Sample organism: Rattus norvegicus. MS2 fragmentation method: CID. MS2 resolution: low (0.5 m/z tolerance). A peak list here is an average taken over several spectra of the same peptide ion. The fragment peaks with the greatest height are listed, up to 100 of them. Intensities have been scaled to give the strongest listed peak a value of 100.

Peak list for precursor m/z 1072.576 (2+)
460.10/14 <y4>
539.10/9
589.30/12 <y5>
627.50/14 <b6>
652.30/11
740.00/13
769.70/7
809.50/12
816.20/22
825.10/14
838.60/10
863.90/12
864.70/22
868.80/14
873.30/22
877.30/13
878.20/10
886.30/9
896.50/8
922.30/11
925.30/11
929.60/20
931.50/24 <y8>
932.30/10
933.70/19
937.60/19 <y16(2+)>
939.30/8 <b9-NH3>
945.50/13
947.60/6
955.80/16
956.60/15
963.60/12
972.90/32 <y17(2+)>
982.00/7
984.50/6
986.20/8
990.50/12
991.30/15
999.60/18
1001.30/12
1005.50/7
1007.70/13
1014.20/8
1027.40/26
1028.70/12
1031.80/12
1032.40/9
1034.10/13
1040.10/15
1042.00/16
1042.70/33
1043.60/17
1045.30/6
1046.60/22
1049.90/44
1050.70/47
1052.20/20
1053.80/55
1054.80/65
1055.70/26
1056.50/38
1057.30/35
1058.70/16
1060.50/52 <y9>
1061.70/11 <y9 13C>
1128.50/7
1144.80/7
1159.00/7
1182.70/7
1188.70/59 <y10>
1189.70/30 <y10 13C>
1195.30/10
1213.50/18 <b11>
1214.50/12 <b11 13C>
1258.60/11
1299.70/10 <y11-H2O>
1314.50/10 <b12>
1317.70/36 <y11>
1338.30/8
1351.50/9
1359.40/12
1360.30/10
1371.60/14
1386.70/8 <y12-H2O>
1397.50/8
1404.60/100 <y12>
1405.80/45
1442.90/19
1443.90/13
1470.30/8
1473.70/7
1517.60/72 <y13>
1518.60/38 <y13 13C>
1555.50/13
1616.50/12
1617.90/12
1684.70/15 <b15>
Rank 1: AQAEQVLSEKETQIESLIK (0.99)
Calculated monoisotopic mass: 2143.1372 Da
Explained intensity: 33%